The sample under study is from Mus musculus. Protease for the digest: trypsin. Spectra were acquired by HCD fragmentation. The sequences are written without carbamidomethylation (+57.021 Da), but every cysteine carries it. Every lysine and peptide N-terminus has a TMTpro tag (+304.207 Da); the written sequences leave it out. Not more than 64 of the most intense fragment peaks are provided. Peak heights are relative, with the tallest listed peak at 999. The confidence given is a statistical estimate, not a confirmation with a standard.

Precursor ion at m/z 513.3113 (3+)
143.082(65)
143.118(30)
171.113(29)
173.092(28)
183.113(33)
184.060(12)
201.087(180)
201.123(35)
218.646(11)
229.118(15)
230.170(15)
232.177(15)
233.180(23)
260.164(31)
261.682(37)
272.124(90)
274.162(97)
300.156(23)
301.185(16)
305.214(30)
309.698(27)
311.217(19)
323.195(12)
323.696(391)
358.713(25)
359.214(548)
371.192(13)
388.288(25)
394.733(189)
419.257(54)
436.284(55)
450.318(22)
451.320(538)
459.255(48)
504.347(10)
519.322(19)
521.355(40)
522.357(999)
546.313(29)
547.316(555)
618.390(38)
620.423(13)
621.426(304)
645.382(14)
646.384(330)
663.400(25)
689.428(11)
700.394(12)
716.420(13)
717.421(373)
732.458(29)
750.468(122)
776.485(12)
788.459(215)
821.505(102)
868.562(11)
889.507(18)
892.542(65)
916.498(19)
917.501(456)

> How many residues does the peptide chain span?
9 residues.

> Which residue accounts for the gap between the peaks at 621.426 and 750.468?
The gap equals 129.042 and corresponds to glutamate (E), which has a residue mass of 129.043.

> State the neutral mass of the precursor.
The calculation (m/z − 1.00728) × 3 returns 1536.912 Da.

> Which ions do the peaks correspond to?
m/z 451.320: y1 +K
m/z 522.357: y2 +A
m/z 261.682: y2^2+
m/z 621.426: y3 +V
m/z 311.217: y3^2+
m/z 750.468: y4 +E
m/z 821.505: y5 +A
m/z 892.542: y6 +A
m/z 419.257: b1 +N
m/z 547.316: b2 +Q
m/z 646.384: b3 +V
m/z 717.421: b4 +A
m/z 788.459: b5 +A
m/z 917.501: b6 +E
m/z 504.347: y2-H2O
m/z 732.458: y4-H2O
m/z 700.394: b4-NH3
m/z 519.322: a2
m/z 618.390: a3
m/z 689.428: a4
m/z 889.507: a6
m/z 143.082: internal AA
m/z 143.118: internal VA-CO
m/z 171.113: internal VA
m/z 173.092: internal AE-CO
m/z 201.087: internal AE
m/z 201.123: internal EV-CO
m/z 229.118: internal EV
m/z 272.124: internal AAE
m/z 300.156: internal AEV
m/z 371.192: internal VAAE
m/z 305.214: intact tag

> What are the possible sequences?
NQVAAEVAK
How sure: 99%

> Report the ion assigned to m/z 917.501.
Assignment for m/z 917.501: b6, i.e. the first 6 residues (NQVAAE), charge 1+.

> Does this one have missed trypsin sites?
It has none.

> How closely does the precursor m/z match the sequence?
The computed m/z is 513.3113; the error is therefore 0.0 ppm.